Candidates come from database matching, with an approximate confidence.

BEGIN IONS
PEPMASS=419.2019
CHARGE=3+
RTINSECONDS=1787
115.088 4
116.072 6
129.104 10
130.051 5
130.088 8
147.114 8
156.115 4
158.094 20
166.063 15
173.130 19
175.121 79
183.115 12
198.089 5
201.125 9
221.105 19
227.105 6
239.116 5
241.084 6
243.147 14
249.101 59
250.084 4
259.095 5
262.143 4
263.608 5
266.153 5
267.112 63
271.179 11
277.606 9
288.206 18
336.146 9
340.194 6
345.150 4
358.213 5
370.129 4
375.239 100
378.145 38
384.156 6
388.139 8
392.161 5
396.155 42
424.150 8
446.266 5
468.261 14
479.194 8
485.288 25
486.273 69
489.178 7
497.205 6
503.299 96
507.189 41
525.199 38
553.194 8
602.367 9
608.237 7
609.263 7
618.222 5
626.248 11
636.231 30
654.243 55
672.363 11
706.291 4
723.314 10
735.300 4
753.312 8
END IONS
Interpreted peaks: 175.121 is y(1) +R, 288.206 is y(2) +L, 375.239 is y(3) +S, 503.299 is y(4) +Q, 602.367 is y(5) +V, 267.112 is b(2) +EH, 396.155 is b(3) +E, 525.199 is b(4) +E, 654.243 is b(5) +E, 753.312 is b(6) +V, 158.094 is y(1)-17, 271.179 is y(2)-17, 358.213 is y(3)-17, 485.288 is y(4)-18, 486.273 is y(4)-17, 243.147 is y(4)-18^2, 249.101 is b(2)-18, 378.145 is b(3)-18, 507.189 is b(4)-18, 636.231 is b(5)-18, 735.300 is b(6)-18, 239.116 is a(2), 497.205 is a(4), 626.248 is a(5), 173.130 is internal SL-28, 183.115 is internal SL-18, 201.125 is internal SL, 241.084 is internal EE-18, 259.095 is internal EE, 370.129 is internal EEE-18, 388.139 is internal EEE
Plausible peptides:
1) EHEEEVQSLR, probability 99%
Mods: none; Calculated monoisotopic mass: 1254.5840 Da; Precursor mass error: -0.1 ppm; Explained intensity: 79%; Backbone bonds with an ion: 8 of 9; Observed mass: 1254.584 Da; Residues whose order the peaks leave open: E1-H2

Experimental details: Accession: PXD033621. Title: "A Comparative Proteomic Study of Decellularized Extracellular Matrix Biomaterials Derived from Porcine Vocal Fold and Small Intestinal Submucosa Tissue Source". The sample under study is from Sus scrofa. Conditions of this sample: material: small intestinal submucosa; treatment: decellularized (commercial). Digestion enzyme: trypsin. What were the spectra measured on? Orbitrap Fusion.